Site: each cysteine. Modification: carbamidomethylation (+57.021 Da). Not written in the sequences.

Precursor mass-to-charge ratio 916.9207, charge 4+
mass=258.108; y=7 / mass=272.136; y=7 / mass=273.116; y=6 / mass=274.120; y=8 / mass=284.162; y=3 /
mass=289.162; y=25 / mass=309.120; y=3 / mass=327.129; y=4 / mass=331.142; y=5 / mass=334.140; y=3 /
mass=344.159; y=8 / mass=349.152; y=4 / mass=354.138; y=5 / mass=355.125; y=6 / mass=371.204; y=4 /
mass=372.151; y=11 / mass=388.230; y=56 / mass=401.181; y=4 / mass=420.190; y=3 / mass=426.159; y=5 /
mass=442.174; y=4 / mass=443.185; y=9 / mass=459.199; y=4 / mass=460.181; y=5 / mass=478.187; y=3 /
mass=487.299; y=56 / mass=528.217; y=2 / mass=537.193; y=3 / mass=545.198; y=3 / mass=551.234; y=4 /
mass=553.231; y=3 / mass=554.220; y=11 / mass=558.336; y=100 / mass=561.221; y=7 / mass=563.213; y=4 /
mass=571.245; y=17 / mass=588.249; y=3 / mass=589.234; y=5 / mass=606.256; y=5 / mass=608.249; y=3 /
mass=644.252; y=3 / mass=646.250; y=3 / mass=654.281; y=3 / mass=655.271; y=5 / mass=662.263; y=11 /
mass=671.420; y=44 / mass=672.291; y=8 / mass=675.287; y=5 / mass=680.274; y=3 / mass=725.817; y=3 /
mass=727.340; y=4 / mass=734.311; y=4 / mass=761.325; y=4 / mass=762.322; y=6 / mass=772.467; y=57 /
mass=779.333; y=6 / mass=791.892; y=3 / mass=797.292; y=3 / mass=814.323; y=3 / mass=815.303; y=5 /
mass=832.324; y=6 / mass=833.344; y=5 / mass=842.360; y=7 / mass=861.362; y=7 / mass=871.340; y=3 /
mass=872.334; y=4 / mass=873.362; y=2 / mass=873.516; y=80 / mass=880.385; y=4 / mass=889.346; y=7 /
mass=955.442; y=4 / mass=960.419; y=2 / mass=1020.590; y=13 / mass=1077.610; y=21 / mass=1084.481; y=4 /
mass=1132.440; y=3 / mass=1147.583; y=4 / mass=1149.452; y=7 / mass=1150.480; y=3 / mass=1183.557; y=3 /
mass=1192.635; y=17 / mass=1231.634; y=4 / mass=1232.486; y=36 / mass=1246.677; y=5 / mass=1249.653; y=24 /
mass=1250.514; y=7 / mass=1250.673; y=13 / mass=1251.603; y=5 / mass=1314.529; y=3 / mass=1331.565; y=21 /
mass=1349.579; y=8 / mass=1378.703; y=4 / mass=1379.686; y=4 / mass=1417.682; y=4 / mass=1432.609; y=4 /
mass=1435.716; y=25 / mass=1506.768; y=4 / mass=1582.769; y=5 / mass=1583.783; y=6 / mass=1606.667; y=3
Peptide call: ANGEAQTCGPYTVTSSWSGQFGEGN[Deamidated]GFTTLAVVNR, probability 99%
Bonds covered: 23 of 34; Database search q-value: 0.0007; Protein: Small secreted protein (BJF96_g6691, A0A2J8D9Z8); Protein's organism: Verticillium dahliae; Precursor neutral mass: 3663.654 Da; Residues the ladder does not order: A1-E4, P10-Y11, T14-Q20, N34-R35
Identified fragments:
258.108: int. GEA
272.136: y2-NH3
274.120: int. SW
289.162: y2
331.142: int. WSG
334.140: int. FGE
344.159: a4
354.138: b4-H2O
355.125: b4-NH3
371.204: y3-NH3
372.151: b4
388.230: y3
420.190: int. SGQF
426.159: b5-NH3
443.185: b5
459.199: int. WSGQ
487.299: y4
553.231: b6-H2O
554.220: b6-NH3
558.336: y5
571.245: b6
654.281: b7-H2O
655.271: b7-NH3
671.420: y6
672.291: b7
772.467: y7
791.892: y15(2+)
814.323: b8-H2O
815.303: b8-NH3
832.324: b8
871.340: b9-H2O
873.516: y8
889.346: b9
1020.590: y9
1077.610: y10
1132.440: b11-NH3
1149.452: b11
1192.635: y11
1231.634: y12-H2O
1232.486: b12-H2O
1249.653: y12
1250.514: b12
1331.565: b13-H2O
1349.579: b13
1378.703: y13
1432.609: b14-H2O
1435.716: y14
1582.769: y15
1583.783: y15 M+1
1606.667: b16-H2O

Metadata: Sample from Verticillium dahliae JR2. The sample: strain: JR2; material: mycelium; medium: potato dextrose medium; time: 5 days growth; extract: GFP-Trap pull-down eluate. Digestion of the proteins employed trypsin. Which instrument? Q Exactive HF. The peak lists were processed by MaxQuant, which moves fragments of known charge to their 1+ m/z.